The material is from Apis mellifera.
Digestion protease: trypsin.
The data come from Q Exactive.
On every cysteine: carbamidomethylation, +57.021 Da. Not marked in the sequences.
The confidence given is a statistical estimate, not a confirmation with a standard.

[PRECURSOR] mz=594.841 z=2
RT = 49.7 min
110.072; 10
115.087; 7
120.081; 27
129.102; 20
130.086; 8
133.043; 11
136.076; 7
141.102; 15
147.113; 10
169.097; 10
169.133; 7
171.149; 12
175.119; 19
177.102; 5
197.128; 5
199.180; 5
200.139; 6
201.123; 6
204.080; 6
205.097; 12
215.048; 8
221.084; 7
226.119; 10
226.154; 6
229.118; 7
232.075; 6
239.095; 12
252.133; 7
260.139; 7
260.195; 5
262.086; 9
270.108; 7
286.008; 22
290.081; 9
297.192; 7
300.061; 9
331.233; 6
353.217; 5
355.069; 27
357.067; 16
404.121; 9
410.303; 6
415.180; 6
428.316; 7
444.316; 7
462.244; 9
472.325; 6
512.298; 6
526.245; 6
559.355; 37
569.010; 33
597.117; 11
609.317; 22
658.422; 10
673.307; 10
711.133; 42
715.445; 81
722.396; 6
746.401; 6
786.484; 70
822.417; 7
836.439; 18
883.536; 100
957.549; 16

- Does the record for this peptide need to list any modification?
  None.

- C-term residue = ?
  Arginine, written R.

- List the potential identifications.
  FGTPAGVSALIR
Confidence in the match: 99%
Not ruled out: -

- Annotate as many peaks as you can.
  y9 883.536
y7 715.445
y8 786.484
y5 559.355
Imm-F 120.081
y1 175.119
int(PA-CO) 141.102
b2 205.097
y6 658.422
int(PA) 169.097
int(PAG) 226.119
y11-H2O(2+) 512.298
y4 472.325
a2 177.102